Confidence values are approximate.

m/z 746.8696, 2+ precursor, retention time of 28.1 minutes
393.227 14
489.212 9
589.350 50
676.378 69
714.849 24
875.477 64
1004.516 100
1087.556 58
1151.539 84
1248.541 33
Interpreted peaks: y3 +FAR 393.227, y5 +PV 589.350, y6 +S 676.378, y8 +QA 875.477, y9 +E 1004.516, y10 +M[Oxidation] 1151.539, b5 489.212, y10-CH4SO 1087.556
Likeliest peptide: GGQVM[Oxidation]EQASPVFAR (good)
Explained intensity: 89%
Precursor neutral mass: 1491.725 Da

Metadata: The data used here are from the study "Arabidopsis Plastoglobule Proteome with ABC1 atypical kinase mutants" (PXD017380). The sample was sourced from Arabidopsis thaliana. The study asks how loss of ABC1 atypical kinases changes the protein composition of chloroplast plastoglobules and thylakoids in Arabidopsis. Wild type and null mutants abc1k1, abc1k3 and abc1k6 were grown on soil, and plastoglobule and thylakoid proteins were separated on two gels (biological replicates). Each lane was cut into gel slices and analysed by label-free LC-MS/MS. Sample conditions: strain: Col-0; time: 2.5 weeks growth; medium: soil, 16 hour photoperiod. Digested with trypsin. Instrument for these spectra: Q Exactive.